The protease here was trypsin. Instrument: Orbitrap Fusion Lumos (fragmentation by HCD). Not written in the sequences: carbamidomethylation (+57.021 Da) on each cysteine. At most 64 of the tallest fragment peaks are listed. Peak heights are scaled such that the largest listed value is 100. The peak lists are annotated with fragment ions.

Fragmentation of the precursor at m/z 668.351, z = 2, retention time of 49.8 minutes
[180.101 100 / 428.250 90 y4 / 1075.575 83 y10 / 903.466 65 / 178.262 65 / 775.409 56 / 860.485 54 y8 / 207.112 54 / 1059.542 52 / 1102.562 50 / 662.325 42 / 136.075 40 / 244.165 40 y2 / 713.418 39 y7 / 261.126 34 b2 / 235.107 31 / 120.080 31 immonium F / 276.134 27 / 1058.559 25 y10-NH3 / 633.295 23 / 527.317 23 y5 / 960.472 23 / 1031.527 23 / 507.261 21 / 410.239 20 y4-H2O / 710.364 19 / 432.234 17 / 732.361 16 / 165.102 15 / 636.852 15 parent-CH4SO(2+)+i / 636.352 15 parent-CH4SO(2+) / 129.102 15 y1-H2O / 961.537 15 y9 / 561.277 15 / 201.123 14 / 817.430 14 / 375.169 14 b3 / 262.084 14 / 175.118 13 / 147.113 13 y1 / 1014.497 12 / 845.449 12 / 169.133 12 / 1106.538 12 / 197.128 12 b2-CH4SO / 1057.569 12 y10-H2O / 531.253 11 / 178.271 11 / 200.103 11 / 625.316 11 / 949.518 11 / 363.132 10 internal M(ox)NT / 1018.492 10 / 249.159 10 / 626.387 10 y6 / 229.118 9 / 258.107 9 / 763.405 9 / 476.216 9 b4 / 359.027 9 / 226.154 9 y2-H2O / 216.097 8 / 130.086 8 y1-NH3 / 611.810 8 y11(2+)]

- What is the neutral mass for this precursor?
  Taking the proton mass 1.00728 off the m/z and then multiplying by 2 gives 1334.687 Da.

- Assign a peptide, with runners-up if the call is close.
  IM(ox)NTFSVVPSPK, probability 0.99
Likely interfering peptide: AYAQQLTEWAR (2+, m/z 668.83): 175.118 y1; 235.107 b2; 432.234 y3; 561.277 y4; 662.325 y5; 775.409 y6; 903.466 y7; 1031.527 y8; 1102.562 y9